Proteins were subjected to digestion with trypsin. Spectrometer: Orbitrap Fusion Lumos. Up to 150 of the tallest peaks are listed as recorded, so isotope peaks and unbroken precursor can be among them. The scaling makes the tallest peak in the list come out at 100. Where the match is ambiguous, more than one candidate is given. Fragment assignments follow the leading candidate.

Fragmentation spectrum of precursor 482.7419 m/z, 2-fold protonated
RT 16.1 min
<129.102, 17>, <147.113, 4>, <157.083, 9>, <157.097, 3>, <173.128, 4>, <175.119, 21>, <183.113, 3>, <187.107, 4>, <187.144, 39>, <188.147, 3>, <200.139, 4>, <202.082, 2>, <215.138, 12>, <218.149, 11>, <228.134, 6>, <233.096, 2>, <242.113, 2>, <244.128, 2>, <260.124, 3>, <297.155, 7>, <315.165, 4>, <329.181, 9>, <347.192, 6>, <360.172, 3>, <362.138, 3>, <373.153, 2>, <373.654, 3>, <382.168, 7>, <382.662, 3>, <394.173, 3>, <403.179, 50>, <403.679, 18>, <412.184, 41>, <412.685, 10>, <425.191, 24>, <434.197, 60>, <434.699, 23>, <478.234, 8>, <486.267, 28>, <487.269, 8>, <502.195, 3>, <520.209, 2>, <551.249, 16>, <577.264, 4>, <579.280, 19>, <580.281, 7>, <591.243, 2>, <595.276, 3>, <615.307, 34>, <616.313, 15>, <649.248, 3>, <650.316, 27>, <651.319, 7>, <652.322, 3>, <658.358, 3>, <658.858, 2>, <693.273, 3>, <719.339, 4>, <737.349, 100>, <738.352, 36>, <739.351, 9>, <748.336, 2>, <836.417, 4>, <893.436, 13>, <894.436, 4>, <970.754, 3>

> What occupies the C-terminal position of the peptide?
K (lysine).

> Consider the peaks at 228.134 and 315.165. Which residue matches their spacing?
Gap 87.031: serine (S), residue mass 87.032.

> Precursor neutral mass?
M = (m/z − 1.00728) × 2 = 963.469 Da.

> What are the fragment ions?
| m/z | ion |
|---|---|
| 147.11 | y1 |
| 218.15 | y2 |
| 347.19 | y3 |
| 478.23 | y4 |
| 579.28 | y5 |
| 650.32 | y6 |
| 737.35 | y7 |
| 836.42 | y8 |
| 893.44 | y9 |
| 228.13 | b3 |
| 315.17 | b4 |
| 129.10 | y1-H2O |
| 329.18 | y3-H2O |
| 719.34 | y7-H2O |
| 360.17 | y7-H2O^2 |
| 297.16 | b4-H2O |
| 200.14 | a3 |
| 242.11 | int. SAT-H2O |
| 244.13 | int. GVS |
| 260.12 | int. SAT |
| 362.14 | int. TME |
| 580.28 | y5 13C |
| 651.32 | y6 13C |
| 652.32 | y6 13C2 |
| 738.35 | y7 13C |
| 739.35 | y7 13C2 |
| 894.44 | y9 13C |

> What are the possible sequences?
AGVSATMEAK
Match probability: 99%

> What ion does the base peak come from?
Ion: y7. m/z: 737.349. Corresponds to the last 7 residues (SATMEAK), charge 1+.

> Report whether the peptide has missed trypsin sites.
There are none.

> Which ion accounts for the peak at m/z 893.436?
That's y9 at m/z 893.436, in other words the last 9 residues (GVSATMEAK), charge 1+.